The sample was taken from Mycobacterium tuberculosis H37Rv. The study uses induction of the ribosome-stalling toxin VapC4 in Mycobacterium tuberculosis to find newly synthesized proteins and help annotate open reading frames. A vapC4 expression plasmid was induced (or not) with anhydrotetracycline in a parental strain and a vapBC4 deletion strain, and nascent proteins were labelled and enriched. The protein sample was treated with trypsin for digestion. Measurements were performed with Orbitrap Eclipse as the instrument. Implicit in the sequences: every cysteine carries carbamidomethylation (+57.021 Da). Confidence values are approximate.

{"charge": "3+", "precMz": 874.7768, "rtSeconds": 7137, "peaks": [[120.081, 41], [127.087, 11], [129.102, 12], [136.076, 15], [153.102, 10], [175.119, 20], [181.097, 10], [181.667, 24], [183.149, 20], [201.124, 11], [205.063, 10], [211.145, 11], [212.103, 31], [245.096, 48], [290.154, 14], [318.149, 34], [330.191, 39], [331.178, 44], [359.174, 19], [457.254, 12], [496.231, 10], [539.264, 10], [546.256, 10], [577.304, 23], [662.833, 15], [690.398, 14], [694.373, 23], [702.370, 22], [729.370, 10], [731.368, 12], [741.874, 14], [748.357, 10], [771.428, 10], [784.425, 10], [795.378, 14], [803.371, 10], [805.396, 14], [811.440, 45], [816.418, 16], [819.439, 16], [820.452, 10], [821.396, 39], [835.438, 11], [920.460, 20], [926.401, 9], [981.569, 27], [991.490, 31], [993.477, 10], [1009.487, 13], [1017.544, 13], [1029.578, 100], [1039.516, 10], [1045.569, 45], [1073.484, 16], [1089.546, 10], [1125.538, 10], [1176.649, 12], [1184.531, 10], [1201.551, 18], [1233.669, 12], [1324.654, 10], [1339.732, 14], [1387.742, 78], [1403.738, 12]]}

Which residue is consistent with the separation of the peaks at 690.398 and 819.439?
The spacing of 129.041 matches glutamate (E), whose residue mass is 129.043.

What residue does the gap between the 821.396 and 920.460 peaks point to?
A gap of 99.064 fits valine (V), residue mass 99.068.

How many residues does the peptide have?
It contains 25 residues.

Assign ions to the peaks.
{"120.081": "immonium F", "175.119": "y1", "183.149": "int PI-CO", "205.063": "b2", "211.145": "int PI", "212.103": "int PGG", "245.096": "int PM(+15.99)", "290.154": "a3", "318.149": "b3", "359.174": "int PGGF", "546.256": "b5", "690.398": "y6", "694.373": "y13 2+", "803.371": "b8-H2O", "816.418": "y15 2+", "819.439": "y7", "821.396": "b8", "920.460": "b9", "991.490": "b10", "1029.578": "y9", "1176.649": "y10", "1233.669": "y11", "1387.742": "y13"}

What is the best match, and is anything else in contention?
M(+15.99)GIIDFGAVAPM(+15.99)PGGFPIELGMTIR, probability 0.99

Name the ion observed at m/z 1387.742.
m/z 1387.742 is y13: the last 13 residues (PGGFPIELGMTIR), charge 1+.

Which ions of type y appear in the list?
y1, y6, y7, y9, y10, y11, y13 and y15.

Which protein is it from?
Probable conserved ATP-binding protein ABC transporter (Rv3197, O53343), residues 300 to 324.

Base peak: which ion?
At m/z 1029.578: y9, corresponding to the last 9 residues (PIELGMTIR), charge 1+.